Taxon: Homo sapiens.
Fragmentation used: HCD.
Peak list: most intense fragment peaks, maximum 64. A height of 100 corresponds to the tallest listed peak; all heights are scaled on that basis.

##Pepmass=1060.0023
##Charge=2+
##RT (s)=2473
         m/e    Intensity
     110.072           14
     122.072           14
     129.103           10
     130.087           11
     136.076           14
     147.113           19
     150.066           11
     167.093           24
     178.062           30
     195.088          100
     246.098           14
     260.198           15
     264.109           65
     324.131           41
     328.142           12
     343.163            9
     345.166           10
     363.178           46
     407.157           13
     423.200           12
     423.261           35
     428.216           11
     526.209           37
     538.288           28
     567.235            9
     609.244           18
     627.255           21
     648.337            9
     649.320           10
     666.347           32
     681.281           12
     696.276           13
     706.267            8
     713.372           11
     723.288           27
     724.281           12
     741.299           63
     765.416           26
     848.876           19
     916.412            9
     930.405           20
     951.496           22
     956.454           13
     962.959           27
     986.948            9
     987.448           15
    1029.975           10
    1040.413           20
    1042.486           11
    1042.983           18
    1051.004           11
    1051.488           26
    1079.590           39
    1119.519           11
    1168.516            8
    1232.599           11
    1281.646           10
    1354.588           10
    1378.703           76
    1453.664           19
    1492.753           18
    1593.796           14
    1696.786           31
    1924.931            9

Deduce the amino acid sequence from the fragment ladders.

Precursor: m/z 1060.0023; charge: 2+; neutral mass: 2117.990 Da.

The y series is read from the C-terminus and starts from water plus a proton (19.018):
y1 147.113: +128.095 = K
y2 260.198: +113.085 = L/I
y3 423.261: +163.063 = Y
y4 538.288: +115.027 = D
y5 666.347: +128.059 = Q
y6 765.416: +99.069 = V
y7 951.496: +186.080 = W
y8 1079.590: +128.094 = K
y10 1281.646: +202.056 = a gap consistent with D + S
y11 1378.703: +97.057 = P
y12 1492.753: +114.050 = N
y13 1593.796: +101.043 = T
From the last y ion up to MH+: 525.20 = residues left unassigned

Beginning at a proton (1.007), read the b ions from the N-terminus:
b? 526.209: +525.202 = residues left unassigned
b? 627.255: +101.046 = T
b? 741.299: +114.044 = N
b? 1040.413: +299.114 = residues left unassigned
b? 1168.516: +128.103 = K
b? 1354.588: +186.072 = W
b? 1453.664: +99.076 = V

These singly charged ions give only part of the sequence: <525.202>TNP<202.056>KWVQDYLK. L = Leu or Ile.

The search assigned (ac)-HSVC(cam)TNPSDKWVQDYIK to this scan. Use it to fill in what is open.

(ac)-HSVC(cam) weighs 525.201, for the gap of 525.202.
SD weighs 202.059, for the gap of 202.056.
Its calculated mass is 2117.984 Da, and the precursor gives 2117.990.

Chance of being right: 99%
Labelled peaks: 110.07 [imm H] | 129.10 [y1-H2O] | 130.09 [y1-NH3] | 136.08 [imm Y] | 147.11 [y1] | 260.20 [y2] | 343.16 [internal VQD] | 407.16 [internal QDY] | 423.26 [y3] | 428.22 [internal PSDK] | 526.21 [b4] | 538.29 [y4] | 609.24 [b5-H2O] | 627.26 [b5] | 648.34 [y5-H2O] | 649.32 [y5-NH3] | 666.35 [y5] | 723.29 [b6-H2O] | 724.28 [b6-NH3] | 741.30 [b6] | 765.42 [y6] | 848.88 [b14^2] | 930.41 [b15^2] | 951.50 [y7] | 986.95 [b16^2] | 987.45 [b16^2+i] | 1040.41 [b9] | 1051.00 [p-H2O^2] | 1051.49 [p-NH3^2] | 1079.59 [y8] | 1168.52 [b10] | 1281.65 [y10] | 1354.59 [b11] | 1378.70 [y11] | 1453.66 [b12] | 1492.75 [y12] | 1593.80 [y13]